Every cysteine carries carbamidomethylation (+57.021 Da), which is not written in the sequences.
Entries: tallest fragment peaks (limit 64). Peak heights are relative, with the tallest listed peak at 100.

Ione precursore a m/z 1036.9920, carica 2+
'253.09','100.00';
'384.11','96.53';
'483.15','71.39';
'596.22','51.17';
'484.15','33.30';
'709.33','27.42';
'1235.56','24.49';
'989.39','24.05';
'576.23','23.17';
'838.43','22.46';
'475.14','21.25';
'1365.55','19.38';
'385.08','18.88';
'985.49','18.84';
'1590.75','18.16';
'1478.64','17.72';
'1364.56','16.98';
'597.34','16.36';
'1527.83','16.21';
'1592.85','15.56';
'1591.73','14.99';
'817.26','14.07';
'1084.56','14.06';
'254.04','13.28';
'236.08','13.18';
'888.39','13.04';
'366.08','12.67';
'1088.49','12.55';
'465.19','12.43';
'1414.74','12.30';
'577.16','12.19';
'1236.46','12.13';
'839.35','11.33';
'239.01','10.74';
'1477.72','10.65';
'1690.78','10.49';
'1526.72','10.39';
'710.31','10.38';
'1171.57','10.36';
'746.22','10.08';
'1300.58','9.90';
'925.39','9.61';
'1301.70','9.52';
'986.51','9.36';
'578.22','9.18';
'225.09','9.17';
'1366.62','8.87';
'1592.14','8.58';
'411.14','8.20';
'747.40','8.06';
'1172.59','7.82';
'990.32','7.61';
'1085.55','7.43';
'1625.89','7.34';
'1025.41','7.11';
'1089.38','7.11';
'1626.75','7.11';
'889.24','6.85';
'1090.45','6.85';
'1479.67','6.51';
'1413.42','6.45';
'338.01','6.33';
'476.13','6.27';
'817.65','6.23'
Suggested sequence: DHMVLLEFVTAAGITHGM(+15.99)D 0.98
Modified residues: oxidation on M18
Molecular formula: C90H141N23O29S2
Theoretical neutral mass: 2071.9707 Da
Precursor mass error: -0.6 ppm
Source protein: Green fluorescent protein (GFP, P42212)
Taxon: Aequorea victoria
Peptide ends: one end was not made by the enzyme
Order not shown by the fragments: D1-H2, G13-I14, G17-D19
Matched peaks: 225.09 a2, 236.08 b2-NH3, 253.09 b2, 338.01 y3, 366.08 b3-H2O, 384.11 b3, 385.08 b3 13C, 465.19 b4-H2O, 475.14 y4, 476.13 y4 13C, 483.15 b4, 576.23 y5, 596.22 b5, 597.34 b5 13C, 709.33 b6, 710.31 b6 13C, 746.22 y7, 817.26 y8, 838.43 b7, 839.35 b7 13C, 888.39 y9, 889.24 y9 13C, 985.49 b8, 986.51 b8 13C, 989.39 y10, 990.32 y10 13C, 1084.56 b9, 1085.55 b9 13C, 1088.49 y11, 1089.38 y11 13C, 1235.56 y12, 1236.46 y12 13C, 1364.56 y13, 1477.72 y14, 1590.75 y15, 1591.73 y15 13C

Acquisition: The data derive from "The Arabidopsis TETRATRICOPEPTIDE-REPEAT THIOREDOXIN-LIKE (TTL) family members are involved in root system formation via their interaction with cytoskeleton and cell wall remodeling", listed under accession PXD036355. The origin of the sample is Arabidopsis thaliana. Recorded for this sample: material: seedlings (2-week-old); extract: anti-GFP immunoprecipitate. Digested with trypsin. What were the spectra measured on? Orbitrap Fusion. Low-resolution MS/MS; allow 0.5 m/z on fragment masses.